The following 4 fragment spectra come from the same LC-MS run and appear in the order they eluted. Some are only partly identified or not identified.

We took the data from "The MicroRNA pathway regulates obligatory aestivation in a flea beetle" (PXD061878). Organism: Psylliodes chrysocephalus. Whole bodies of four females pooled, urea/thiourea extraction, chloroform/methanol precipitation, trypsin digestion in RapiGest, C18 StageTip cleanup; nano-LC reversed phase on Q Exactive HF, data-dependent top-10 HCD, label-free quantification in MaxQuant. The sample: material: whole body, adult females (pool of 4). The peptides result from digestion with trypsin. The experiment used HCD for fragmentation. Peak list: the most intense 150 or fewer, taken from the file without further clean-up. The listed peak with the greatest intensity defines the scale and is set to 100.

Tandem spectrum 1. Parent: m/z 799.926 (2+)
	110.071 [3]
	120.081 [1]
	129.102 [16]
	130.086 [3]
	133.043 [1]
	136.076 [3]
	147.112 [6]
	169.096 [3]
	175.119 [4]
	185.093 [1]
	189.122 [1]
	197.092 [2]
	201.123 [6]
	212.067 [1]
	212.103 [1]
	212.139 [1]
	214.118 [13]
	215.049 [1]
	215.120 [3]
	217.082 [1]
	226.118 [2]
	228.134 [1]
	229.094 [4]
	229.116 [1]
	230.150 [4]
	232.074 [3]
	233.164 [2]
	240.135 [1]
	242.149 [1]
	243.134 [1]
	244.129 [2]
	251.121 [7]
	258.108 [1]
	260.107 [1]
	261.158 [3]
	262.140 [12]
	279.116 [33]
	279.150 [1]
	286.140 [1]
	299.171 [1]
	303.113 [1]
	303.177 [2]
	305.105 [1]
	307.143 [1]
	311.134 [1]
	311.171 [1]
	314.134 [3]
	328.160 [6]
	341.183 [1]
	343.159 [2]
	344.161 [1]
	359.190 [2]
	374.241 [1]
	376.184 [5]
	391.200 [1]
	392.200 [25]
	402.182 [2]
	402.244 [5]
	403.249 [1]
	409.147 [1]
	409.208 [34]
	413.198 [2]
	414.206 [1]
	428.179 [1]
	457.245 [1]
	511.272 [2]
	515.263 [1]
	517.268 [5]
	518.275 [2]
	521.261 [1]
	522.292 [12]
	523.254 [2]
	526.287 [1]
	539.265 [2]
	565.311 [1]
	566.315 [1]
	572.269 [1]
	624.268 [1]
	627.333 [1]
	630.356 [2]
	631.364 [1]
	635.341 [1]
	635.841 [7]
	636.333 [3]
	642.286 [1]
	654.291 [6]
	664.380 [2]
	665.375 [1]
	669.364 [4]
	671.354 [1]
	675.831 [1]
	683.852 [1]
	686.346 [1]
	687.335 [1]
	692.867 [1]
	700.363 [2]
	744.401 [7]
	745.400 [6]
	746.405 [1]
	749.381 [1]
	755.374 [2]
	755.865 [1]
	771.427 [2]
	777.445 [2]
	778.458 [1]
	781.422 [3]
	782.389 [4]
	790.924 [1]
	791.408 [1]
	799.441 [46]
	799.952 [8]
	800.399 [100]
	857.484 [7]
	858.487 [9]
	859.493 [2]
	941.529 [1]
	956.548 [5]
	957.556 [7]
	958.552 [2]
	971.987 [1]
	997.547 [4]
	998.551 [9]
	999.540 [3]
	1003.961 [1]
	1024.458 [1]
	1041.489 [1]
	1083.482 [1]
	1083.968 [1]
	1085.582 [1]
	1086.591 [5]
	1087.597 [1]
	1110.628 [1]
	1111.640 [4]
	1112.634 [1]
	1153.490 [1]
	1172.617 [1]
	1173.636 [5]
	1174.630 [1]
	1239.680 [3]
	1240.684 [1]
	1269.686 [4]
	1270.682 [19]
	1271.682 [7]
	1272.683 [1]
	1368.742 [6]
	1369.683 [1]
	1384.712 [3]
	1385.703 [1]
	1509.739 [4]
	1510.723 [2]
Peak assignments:
175.119,y1+
303.177,y2+
402.244,y3+
517.268,y4+
630.356,y5+
744.401,y6+
857.484,y7+
956.548,y8+
1085.582,y9+
1172.617,y10+
1269.686,y11+
635.341,y11++
749.381,y13++
214.118,b2+
328.160,b3+
683.852,y12-NH3++
197.092,b2-NH3+
311.134,b3-NH3+
624.268,b6-NH3+
215.120,b2+ iso1
403.249,y3+ iso1
518.275,y4+ iso1
631.364,y5+ iso1
635.841,y11++ iso1
745.400,y6+ iso1
746.405,y6+ iso2
858.487,y7+ iso1
859.493,y7+ iso2
957.556,y8+ iso1
958.552,y8+ iso2
1086.591,y9+ iso1
1087.597,y9+ iso2
1270.682,y11+ iso1
1271.682,y11+ iso2
1272.683,y11+ iso3
Hits:
* VNNPSEVINLDVQR picked at isotope +2	99%
Explained intensity: 22%; Cleavages seen: 13 of 13; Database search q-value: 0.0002; Protein: Tyrosine--tRNA ligase (PSYICH_LOCUS1925, A0A9P0G705); Order taken from the database: none

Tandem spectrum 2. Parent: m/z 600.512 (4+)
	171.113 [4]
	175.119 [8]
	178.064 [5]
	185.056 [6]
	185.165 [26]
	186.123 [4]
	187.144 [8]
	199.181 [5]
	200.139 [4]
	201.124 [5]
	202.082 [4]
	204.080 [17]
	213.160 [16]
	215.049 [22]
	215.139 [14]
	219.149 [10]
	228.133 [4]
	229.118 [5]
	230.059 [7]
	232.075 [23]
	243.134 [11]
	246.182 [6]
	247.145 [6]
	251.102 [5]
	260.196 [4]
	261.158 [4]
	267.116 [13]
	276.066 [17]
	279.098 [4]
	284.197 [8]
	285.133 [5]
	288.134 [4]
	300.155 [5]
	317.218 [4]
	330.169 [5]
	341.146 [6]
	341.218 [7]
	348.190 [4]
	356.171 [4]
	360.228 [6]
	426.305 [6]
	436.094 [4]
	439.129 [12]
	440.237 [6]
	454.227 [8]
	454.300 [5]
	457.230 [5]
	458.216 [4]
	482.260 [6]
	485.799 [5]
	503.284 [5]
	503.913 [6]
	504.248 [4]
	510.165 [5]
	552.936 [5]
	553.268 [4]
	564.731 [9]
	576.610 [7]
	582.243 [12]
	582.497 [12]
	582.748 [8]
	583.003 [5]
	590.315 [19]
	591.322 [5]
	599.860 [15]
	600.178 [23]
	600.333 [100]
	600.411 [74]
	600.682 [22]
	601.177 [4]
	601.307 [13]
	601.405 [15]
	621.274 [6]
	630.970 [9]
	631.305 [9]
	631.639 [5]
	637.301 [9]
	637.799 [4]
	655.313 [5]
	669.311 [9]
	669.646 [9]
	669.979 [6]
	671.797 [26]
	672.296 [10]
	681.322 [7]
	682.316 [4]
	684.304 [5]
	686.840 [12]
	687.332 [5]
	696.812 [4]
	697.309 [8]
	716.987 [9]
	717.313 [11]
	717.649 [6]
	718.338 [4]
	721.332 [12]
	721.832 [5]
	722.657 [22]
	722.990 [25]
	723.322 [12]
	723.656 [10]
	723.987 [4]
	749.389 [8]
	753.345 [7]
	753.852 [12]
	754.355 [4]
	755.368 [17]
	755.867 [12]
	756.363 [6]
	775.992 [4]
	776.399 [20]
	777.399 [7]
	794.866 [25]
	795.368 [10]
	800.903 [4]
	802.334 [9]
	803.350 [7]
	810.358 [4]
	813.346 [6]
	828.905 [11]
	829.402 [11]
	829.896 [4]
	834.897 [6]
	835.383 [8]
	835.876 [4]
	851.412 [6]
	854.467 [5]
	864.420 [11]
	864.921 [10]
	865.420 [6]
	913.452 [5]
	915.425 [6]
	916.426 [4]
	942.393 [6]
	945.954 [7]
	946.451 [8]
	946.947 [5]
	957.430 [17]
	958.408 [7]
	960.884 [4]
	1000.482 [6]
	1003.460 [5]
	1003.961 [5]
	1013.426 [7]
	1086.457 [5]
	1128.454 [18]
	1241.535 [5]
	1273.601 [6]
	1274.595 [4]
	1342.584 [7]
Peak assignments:
246.182,y2+
503.284,y4+
590.315,y5+
776.399,y6+
913.452,y7+
457.230,y7++
1000.482,y8+
1273.601,y10+
637.301,y10++
686.840,y11++
755.368,y12++
503.913,y12+++
828.905,y13++
552.936,y13+++
864.420,y14++
576.610,y14+++
945.954,y15++
630.970,y15+++
1003.460,y16++
669.311,y16+++
722.657,y17+++
775.992,y18+++
232.075,b2+
204.080,a2+
356.171,int AFH
436.094,int C[Carbamidomethyl]C[Carbamidomethyl]D
439.129,int C[Carbamidomethyl]DY
510.165,int C[Carbamidomethyl]DYA
504.248,y12+++ iso1
553.268,y13+++ iso1
591.322,y5+ iso1
631.305,y15+++ iso1
631.639,y15+++ iso2
637.799,y10++ iso1
669.646,y16+++ iso1
669.979,y16+++ iso2
722.990,y17+++ iso1
723.322,y17+++ iso2
723.656,y17+++ iso3
755.867,y12++ iso1
756.363,y12++ iso2
777.399,y6+ iso1
829.402,y13++ iso1
864.921,y14++ iso1
865.420,y14++ iso2
946.451,y15++ iso1
946.947,y15++ iso2
1003.961,y16++ iso1
1274.595,y10+ iso1
Hits:
* AC[Carbamidomethyl]C[Carbamidomethyl]DYAFHVC[Carbamidomethyl]LSHWSEQVK picked at isotope +2	99%
Explained intensity: 31%; Cleavages seen: 15 of 18; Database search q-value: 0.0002; Protein: dihydropyrimidinase (PSYICH_LOCUS6754, A0A9P0CP27); Order taken from the database: C10-L11, E16-Q17, V18-K19

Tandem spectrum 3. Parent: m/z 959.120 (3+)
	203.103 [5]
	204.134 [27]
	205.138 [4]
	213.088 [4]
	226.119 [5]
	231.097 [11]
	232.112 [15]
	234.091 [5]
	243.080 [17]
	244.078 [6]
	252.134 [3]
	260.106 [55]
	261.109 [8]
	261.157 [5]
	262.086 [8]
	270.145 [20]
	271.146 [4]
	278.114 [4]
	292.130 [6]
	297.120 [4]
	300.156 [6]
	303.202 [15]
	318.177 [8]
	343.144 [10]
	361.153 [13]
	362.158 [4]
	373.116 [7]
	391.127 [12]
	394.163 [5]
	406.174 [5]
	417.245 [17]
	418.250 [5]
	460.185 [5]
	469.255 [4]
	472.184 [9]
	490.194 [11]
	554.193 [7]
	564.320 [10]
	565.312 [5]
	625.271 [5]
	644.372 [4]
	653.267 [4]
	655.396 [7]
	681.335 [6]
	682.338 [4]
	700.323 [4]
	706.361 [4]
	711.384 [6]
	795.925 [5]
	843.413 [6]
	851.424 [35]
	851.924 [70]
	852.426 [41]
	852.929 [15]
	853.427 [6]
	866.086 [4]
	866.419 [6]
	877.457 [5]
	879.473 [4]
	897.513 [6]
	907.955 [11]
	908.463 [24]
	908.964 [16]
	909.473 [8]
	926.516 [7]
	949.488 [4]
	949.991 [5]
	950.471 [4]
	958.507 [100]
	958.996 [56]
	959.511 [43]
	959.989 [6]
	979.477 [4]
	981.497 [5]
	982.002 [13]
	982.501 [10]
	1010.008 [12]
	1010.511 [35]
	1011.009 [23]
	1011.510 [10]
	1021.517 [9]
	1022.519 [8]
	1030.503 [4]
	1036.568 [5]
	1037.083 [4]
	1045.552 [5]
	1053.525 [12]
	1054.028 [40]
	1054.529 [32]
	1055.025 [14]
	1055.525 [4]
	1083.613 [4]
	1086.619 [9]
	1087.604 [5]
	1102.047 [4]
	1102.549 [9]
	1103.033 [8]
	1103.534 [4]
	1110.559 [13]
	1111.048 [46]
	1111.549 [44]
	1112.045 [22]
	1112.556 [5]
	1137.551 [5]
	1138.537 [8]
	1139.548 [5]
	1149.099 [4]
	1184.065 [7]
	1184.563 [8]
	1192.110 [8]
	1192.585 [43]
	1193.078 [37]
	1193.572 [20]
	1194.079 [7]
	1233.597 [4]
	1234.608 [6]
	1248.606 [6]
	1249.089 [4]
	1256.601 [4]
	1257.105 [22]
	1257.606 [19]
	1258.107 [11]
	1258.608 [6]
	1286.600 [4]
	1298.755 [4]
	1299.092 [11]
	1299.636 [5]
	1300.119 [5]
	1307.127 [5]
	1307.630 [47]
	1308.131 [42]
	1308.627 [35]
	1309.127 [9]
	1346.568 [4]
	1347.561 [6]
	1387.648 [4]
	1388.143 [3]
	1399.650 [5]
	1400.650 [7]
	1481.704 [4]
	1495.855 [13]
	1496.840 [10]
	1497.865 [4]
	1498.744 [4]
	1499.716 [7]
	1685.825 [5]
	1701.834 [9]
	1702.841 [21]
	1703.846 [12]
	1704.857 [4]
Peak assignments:
204.134,y2+
303.202,y3+
417.245,y4+
564.320,y5+
711.384,y6+
1021.517,y8+
1233.597,y10+
1701.834,y14+
851.424,y14++
907.955,y15++
981.497,y16++
1010.008,y17++
1053.525,y18++
1110.559,y19++
1256.601,y21++
1307.127,y22++
260.106,b2+
361.153,b3+
490.194,b4+
653.267,b5+
1102.047,y19-NH3++
343.144,b3-H2O+
472.184,b4-H2O+
232.112,a2+
292.130,int SGF
373.116,int C[Carbamidomethyl]TE-H2O
391.127,int C[Carbamidomethyl]TE
394.163,int TEY
406.174,int NSGF
469.255,int PQSR
554.193,int C[Carbamidomethyl]TEY
681.335,int PQSRPD
205.138,y2+ iso1
261.109,b2+ iso1
362.158,b3+ iso1
418.250,y4+ iso1
682.338,int PQSRPD iso1
851.924,y14++ iso1
852.426,y14++ iso2
852.929,y14++ iso3
908.463,y15++ iso1
908.964,y15++ iso2
909.473,y15++ iso3
982.002,y16++ iso1
982.501,y16++ iso2
1010.511,y17++ iso1
1011.009,y17++ iso2
1011.510,y17++ iso3
1022.519,y8+ iso1
1054.028,y18++ iso1
1054.529,y18++ iso2
1055.025,y18++ iso3
1102.549,y19-NH3++ iso1
1234.608,y10+ iso1
1257.105,y21++ iso1
1257.606,y21++ iso2
1258.107,y21++ iso3
1307.630,y22++ iso1
1308.131,y22++ iso2
1308.627,y22++ iso3
1702.841,y14+ iso1
1703.846,y14+ iso2
1704.857,y14+ iso3
Hits:
* VC[Carbamidomethyl]TEYNSGFLPQSRPDYFFFNVGK picked at isotope +3	65%
* VC[Carbamidomethyl]TEYN[Deamidated]SGFLPQSRPDYFFFNVGK picked at isotope +2	35%
Either deamidation, or the instrument picked a heavier isotope.
Protein: Pesticidal crystal protein domain-containing protein (PSYICH_LOCUS13153, A0A9P0D2R2)

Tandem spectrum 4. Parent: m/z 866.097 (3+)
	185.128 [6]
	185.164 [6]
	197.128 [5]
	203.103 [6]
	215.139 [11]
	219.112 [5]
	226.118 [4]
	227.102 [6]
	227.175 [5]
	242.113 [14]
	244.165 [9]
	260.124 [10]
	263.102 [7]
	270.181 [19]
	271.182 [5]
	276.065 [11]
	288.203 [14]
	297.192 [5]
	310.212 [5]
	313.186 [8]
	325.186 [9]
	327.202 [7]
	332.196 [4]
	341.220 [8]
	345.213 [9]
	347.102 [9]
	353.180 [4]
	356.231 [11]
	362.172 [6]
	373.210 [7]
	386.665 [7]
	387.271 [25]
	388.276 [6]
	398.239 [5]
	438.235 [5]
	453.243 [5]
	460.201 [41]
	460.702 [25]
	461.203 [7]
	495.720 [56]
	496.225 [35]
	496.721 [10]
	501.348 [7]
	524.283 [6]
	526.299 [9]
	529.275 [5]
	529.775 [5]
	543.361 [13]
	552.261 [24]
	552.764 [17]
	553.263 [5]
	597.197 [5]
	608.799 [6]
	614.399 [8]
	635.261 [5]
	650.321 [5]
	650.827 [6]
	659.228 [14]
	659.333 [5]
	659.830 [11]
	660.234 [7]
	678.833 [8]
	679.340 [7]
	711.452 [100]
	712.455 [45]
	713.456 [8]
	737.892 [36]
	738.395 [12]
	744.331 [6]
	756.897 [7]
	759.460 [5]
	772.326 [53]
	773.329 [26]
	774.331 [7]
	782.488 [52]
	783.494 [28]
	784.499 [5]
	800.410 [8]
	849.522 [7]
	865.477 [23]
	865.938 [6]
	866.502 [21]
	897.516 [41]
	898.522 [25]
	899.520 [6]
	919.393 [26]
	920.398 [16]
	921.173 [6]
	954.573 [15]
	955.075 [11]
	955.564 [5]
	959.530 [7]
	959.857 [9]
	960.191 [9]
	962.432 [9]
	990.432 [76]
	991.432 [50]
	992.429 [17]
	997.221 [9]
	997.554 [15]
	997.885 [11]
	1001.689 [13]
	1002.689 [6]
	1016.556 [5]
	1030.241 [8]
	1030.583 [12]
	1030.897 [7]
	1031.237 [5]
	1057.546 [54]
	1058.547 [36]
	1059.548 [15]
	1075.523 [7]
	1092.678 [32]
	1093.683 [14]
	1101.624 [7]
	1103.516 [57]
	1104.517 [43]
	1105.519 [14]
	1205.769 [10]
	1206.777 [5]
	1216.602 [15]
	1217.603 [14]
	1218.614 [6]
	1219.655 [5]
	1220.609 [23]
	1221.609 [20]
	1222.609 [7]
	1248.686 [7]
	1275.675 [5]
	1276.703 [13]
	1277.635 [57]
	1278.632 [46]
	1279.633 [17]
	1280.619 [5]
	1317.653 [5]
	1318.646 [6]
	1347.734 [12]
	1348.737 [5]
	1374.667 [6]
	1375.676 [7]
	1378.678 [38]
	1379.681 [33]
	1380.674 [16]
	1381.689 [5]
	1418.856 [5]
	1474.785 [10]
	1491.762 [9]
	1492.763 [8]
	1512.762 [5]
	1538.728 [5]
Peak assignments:
288.203,y2+
387.271,y3+
543.361,y5+
614.399,y6+
711.452,y7+
356.231,y7++
782.488,y8+
897.516,y9+
1057.546,y10+
529.275,y10++
1220.609,y11+
1277.635,y12+
1378.678,y13+
1491.762,y14+
772.326,b7+
386.665,b7++
919.393,b8+
460.201,b8++
990.432,b9+
495.720,b9++
1103.516,b10+
552.261,b10++
1216.602,b11+
608.799,b11++
1317.653,b12+
659.333,b12++
1374.667,b13+
650.321,b12-H2O++
678.833,b13-H2O++
744.331,a7+
962.432,a9+
1075.523,a10+
185.128,int AL
197.128,int LT-H2O
215.139,int LT
219.112,int FA
226.118,int PAG
227.175,int LL
276.065,int C[Carbamidomethyl]D
325.186,int PAGV
327.202,int AGVV
332.196,int IFA
347.102,int C[Carbamidomethyl]DA
388.276,y3+ iso1
460.702,b8++ iso1
461.203,b8++ iso2
496.225,b9++ iso1
496.721,b9++ iso2
529.775,y10++ iso1
552.764,b10++ iso1
553.263,b10++ iso2
650.827,b12-H2O++ iso1
659.830,b12++ iso1
679.340,b13-H2O++ iso1
712.455,y7+ iso1
713.456,y7+ iso2
773.329,b7+ iso1
774.331,b7+ iso2
783.494,y8+ iso1
784.499,y8+ iso2
898.522,y9+ iso1
899.520,y9+ iso2
920.398,b8+ iso1
991.432,b9+ iso1
992.429,b9+ iso2
1058.547,y10+ iso1
1059.548,y10+ iso2
1104.517,b10+ iso1
1105.519,b10+ iso2
1217.603,b11+ iso1
1218.614,b11+ iso2
1221.609,y11+ iso1
1222.609,y11+ iso2
1278.632,y12+ iso1
1279.633,y12+ iso2
1318.646,b12+ iso1
1375.676,b13+ iso1
1379.681,y13+ iso1
1380.674,y13+ iso2
1381.689,y13+ iso3
1492.763,y14+ iso1
Hits:
* HGGEDYIFALLTGYC[Carbamidomethyl]DAPAGVVLR picked at isotope +2	99%
Explained intensity: 72%; Cleavages seen: 15 of 23; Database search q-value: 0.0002; Protein: Cytochrome c1, heme protein, mitochondrial (PSYICH_LOCUS10182, A0A9P0D3K0); Order taken from the database: H1-I7, G20-V21, L23-R24